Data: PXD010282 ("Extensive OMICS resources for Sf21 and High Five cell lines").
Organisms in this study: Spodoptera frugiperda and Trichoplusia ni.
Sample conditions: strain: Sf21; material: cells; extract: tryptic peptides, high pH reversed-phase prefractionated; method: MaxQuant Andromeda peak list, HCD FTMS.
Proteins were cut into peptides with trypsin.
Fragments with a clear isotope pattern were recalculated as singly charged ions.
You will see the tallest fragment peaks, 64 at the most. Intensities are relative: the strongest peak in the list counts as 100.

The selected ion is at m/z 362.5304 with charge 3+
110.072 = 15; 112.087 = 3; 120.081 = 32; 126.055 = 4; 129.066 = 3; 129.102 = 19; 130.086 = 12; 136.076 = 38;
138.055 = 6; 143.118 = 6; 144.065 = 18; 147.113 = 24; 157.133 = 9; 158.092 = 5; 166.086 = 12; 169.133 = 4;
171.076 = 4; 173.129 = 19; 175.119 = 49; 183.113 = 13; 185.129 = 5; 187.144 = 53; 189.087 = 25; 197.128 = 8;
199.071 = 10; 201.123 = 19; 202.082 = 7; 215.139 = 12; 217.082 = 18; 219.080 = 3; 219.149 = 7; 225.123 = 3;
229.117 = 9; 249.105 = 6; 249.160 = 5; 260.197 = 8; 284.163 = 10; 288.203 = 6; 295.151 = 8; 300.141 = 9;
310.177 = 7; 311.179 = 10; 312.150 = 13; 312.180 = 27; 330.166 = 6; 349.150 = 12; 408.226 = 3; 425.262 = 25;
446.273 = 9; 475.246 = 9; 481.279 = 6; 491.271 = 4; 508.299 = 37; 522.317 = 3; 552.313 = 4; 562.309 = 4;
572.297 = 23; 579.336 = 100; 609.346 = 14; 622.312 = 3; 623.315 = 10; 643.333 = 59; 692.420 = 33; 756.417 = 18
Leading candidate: IDTLAM(+15.99)IHR, 99%
Modifications: oxidation on M6
Monoisotopic mass: 1084.5699 Da
Precursor mass error: -0.5 ppm
Bond coverage: 7 of 8
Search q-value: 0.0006
Precursor neutral mass: 1084.569 Da
Residues whose order the peaks leave open: I1-D2
Peaks accounted for: imm(H) at 110.072, imm(R-NH3) at 112.087, y1-NH3 at 158.092, y1 at 175.119, a2 at 201.123, b2 at 229.117, y2-NH3 at 295.151, y2 at 312.180, b3 at 330.166, y3 at 425.262, y4-CH4SO at 508.299, y4 at 572.297, y5-CH4SO at 579.336, y5 at 643.333, y6-CH4SO at 692.420, y6 at 756.417